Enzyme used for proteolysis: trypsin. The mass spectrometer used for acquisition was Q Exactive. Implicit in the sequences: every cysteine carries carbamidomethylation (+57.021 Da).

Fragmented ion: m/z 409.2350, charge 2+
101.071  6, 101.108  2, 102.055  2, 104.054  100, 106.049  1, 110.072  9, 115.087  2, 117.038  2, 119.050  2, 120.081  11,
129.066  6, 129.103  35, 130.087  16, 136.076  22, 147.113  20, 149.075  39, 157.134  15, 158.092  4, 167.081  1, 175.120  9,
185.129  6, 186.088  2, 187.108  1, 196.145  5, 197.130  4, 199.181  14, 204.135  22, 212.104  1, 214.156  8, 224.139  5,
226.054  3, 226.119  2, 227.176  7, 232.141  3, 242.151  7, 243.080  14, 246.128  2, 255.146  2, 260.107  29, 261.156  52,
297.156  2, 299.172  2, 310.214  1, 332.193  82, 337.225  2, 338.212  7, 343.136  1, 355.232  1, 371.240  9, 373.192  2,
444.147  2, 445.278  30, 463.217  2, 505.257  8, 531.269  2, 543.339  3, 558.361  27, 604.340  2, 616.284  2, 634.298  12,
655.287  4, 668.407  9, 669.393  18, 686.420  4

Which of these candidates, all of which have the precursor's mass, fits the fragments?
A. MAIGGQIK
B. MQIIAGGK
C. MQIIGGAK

Choose B, MQIIAGGK.

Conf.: 99%
Peak assignments: [(101.07, "imm Q"), (101.11, "imm K"), (104.05, "imm M"), (129.07, "internal-AG"), (129.10, "y1-H2O"), (130.09, "y1-NH3"), (147.11, "y1"), (157.13, "internal-IA-CO"), (185.13, "internal-IA"), (186.09, "internal-AGG"), (187.11, "y2-NH3"), (199.18, "internal-II-CO"), (204.14, "y2"), (214.16, "internal-QI-CO"), (227.18, "internal-II"), (242.15, "internal-QI"), (243.08, "b2-NH3"), (260.11, "b2"), (261.16, "y3"), (299.17, "internal-IAGG"), (332.19, "y4"), (355.23, "internal-QII"), (373.19, "b3"), (445.28, "y5"), (558.36, "y6"), (669.39, "y7-NH3"), (686.42, "y7")]